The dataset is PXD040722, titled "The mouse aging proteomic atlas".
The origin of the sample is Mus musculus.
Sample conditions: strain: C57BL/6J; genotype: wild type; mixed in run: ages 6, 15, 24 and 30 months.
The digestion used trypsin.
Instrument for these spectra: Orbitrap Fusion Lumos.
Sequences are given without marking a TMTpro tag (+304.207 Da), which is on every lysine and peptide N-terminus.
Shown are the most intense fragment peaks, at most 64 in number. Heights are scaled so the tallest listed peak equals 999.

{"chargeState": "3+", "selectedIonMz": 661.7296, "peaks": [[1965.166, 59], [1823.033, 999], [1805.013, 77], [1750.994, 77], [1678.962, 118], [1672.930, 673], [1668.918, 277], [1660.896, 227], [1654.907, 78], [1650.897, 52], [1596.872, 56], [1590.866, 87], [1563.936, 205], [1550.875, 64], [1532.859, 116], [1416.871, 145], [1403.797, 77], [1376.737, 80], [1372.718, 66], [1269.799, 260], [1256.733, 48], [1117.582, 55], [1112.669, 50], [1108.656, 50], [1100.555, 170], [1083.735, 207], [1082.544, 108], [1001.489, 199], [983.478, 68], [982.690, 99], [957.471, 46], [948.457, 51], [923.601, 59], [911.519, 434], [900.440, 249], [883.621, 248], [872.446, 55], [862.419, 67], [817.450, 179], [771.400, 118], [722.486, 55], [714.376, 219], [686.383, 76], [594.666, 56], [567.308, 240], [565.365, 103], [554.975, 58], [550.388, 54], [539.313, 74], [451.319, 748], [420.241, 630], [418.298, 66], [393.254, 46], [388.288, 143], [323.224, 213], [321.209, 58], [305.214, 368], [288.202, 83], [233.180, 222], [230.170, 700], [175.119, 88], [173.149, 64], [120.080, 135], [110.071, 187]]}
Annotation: {"451.319": "y1", "883.621": "y2", "982.690": "y3", "1083.735": "y4", "1269.799": "y6", "1416.871": "y7", "1563.936": "y8", "420.241": "b1", "567.308": "b2", "714.376": "b3", "771.400": "b4", "900.440": "b5", "1001.489": "b6", "1100.555": "b7", "1532.859": "b8", "983.478": "b6-H2O", "1082.544": "b7-H2O", "539.313": "a2", "686.383": "a3", "872.446": "a5", "120.080": "imm F", "305.214": "cleaved tag"}
Possible sequences:
  DFFGETVKK - 99%
Theoretical neutral mass: 1982.1658 Da
Cleavages seen: 8 of 8
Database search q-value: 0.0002
Residues the ladder does not order: none